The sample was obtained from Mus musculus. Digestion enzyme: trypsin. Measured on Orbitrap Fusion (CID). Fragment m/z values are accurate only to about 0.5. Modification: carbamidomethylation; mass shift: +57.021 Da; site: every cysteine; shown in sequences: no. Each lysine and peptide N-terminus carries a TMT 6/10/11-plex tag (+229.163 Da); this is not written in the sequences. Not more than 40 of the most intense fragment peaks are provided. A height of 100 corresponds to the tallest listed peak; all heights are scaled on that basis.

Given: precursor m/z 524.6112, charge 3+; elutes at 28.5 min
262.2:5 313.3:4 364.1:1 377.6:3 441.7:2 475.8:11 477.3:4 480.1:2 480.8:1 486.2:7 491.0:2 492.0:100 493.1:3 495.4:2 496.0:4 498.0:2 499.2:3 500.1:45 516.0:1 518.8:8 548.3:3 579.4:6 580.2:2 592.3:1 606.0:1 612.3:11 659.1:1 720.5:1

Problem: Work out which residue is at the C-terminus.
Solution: It is lysine (K).

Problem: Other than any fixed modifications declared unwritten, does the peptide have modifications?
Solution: Yes, this peptide carries phosphorylation on S4.

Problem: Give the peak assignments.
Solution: y2 (477.3), b6(2+) (491.0), b7(2+) (548.3), b4-H3PO4(2+) (313.3), b5-H3PO4(2+) (377.6), b7-H3PO4(2+) (499.2), y6-H2O(2+) or y6-NH3(2+) (500.1), parent-H3PO4(3+) (492.0), parent-H2O(3+) (518.8)

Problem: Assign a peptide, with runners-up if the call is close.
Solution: RAVS(ph)EQDTK
Match probability: 99%

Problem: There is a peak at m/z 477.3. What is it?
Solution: m/z 477.3 is y2: the last 2 residues (TK), charge 1+.